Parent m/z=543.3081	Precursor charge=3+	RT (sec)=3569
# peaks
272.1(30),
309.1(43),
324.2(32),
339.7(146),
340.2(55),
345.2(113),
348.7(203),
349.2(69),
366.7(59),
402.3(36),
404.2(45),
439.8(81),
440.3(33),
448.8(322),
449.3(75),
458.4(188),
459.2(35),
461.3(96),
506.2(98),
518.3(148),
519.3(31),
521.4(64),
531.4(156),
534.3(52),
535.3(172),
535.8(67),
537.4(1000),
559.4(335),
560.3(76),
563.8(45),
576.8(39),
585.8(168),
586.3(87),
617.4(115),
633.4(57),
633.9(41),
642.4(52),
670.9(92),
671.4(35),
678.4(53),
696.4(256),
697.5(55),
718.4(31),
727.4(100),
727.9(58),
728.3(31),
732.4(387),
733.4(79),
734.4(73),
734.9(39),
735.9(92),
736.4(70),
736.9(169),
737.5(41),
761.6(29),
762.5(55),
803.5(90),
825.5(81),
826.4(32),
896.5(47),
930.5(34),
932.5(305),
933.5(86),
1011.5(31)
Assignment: [TMTpro]-GVGVDAEHTIGIR
How sure: 0.99
Could also be: none in contention
Modifications: a TMTpro tag on the N-terminus; Calculated monoisotopic mass: 1626.9014 Da; Bonds covered: 11 of 12; Species: Streptomyces formicae; Precursor neutral mass: 1626.902 Da; Residues whose order the peaks leave open: G1-V2
Labelled peaks: {"y6-18(2+)": 339.7, "y3": 345.2, "y6(2+)": 348.7, "b6(2+)": 402.3, "y8-18(2+)": 439.8, "y8(2+)": 448.8, "y4": 458.4, "y4 M+1": 459.2, "b2": 461.3, "y9(2+)": 506.2, "b3": 518.3, "b3 M+1": 519.3, "b8(2+)": 535.3, "p-18(3+)": 537.4, "y5": 559.4, "y5 M+1": 560.3, "b9(2+)": 585.8, "b4": 617.4, "b10(2+)": 642.4, "b11(2+)": 670.9, "y6-18": 678.4, "y6": 696.4, "y6 M+1": 697.5, "b12(2+)": 727.4, "b5": 732.4, "b5 M+1": 733.4, "b6": 803.5, "y7": 825.5, "y7 M+1": 826.4, "y8": 896.5, "b7": 932.5, "b7 M+1": 933.5, "y9": 1011.5}

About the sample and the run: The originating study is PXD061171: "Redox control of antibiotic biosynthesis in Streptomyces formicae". The biological source of the sample is Streptomyces formicae. Sample details: material: whole-cell biomass; medium: SFM agar; time: 5 days growth. The peptides come from proteins digested with trypsin. Instrument: Orbitrap Eclipse (fragmentation by CID). MS2 resolution: low (0.5 m/z tolerance).